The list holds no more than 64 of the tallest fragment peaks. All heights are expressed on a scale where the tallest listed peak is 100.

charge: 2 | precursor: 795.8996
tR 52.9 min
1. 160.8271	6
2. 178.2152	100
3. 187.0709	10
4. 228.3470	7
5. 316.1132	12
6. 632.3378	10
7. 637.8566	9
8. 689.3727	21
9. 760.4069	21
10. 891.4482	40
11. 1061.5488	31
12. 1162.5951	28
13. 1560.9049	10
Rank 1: GEELTGLMAGSQK[GG]R
Chance of being right: 0.99
Alternatives: nothing close
PTMs: a diglycine remnant of ubiquitin on K13
Chemical formula: C64H111N21O24S
Calculated mass: 1589.7832 Da
Backbone bonds with an ion: 8 of 13
Neutral mass: 1589.785 Da
Identified fragments: 187.0709 [b2]; 316.1132 [b3]; 632.3378 [y4]; 689.3727 [y5]; 760.4069 [y6]; 891.4482 [y7]; 1061.5488 [y9]; 1162.5951 [y10]

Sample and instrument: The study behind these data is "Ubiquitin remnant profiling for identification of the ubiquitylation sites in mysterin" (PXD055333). Species: Homo sapiens. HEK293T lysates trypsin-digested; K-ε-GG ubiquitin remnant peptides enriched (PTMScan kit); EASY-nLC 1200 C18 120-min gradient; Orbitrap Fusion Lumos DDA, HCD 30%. Experimental condition: strain: HEK293T; material: cells; genotype: mysterin RZ finger mutant (H4509A) overexpression; extract: K-ε-GG ubiquitin remnant peptide enrichment. The sample was digested using trypsin. Recorded with HCD fragmentation (instrument: Orbitrap Fusion Lumos).